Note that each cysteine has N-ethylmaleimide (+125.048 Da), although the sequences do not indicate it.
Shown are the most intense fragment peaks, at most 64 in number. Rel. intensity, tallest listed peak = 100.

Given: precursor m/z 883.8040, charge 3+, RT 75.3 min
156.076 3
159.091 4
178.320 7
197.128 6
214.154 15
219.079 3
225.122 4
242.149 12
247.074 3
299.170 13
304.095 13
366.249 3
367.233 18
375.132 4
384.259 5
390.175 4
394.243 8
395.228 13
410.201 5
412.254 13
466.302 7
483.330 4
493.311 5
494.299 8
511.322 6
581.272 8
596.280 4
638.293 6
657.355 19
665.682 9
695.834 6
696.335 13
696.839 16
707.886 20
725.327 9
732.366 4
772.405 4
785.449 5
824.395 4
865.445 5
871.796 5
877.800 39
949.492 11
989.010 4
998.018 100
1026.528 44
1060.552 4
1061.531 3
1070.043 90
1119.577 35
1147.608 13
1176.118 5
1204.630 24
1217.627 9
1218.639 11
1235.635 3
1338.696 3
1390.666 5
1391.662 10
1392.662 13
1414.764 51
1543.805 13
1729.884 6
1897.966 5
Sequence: QLGLVSGPPAWEPVASFQKPENAVK [0.99]
Modified residues: none | Chemical formula: C122H189N31O35 | Calculated mass: 2648.3962 Da | Explained intensity: 78% | Bond coverage: 14 of 24
Peak annotations: 657.355 (y6) | 785.449 (y7) | 1147.608 (y10) | 1218.639 (y11) | 1414.764 (y13) | 707.886 (y13^2) | 1543.805 (y14) | 772.405 (y14^2) | 1729.884 (y15) | 865.445 (y15^2) | 1897.966 (y17) | 949.492 (y17^2) | 998.018 (y18^2) | 1026.528 (y19^2) | 1070.043 (y20^2) | 1119.577 (y21^2) | 1176.118 (y22^2) | 1204.630 (y23^2) | 242.149 (b2) | 299.170 (b3) | 412.254 (b4) | 511.322 (b5) | 1235.635 (b12) | 989.010 (y18-18^2) | 1061.531 (y20-17^2) | 225.122 (b2-17) | 394.243 (b4-18) | 395.228 (b4-17) | 493.311 (b5-18) | 494.299 (b5-17) | 1217.627 (b12-18) | 214.154 (a2) | 384.259 (a4) | 483.330 (a5) | 877.800 (parent-18^3) | 197.128 (int PV) | 581.272 (int PPAWE) | 159.091 (Imm-W)

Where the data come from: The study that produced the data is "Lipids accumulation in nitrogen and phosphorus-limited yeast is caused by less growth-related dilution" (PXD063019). Species in the dataset: Yarrowia lipolytica and Rhodotorula toruloides. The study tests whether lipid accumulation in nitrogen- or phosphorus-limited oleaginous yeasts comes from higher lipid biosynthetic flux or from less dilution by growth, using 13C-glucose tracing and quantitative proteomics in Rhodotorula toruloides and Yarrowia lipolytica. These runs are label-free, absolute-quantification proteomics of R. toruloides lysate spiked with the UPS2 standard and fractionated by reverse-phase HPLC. Sample conditions: strain: IFO0880; material: cells; method: label-free data-dependent acquisition, Orbitrap Fusion Lumos. Digestion protease: trypsin. The data were collected using HCD fragmentation.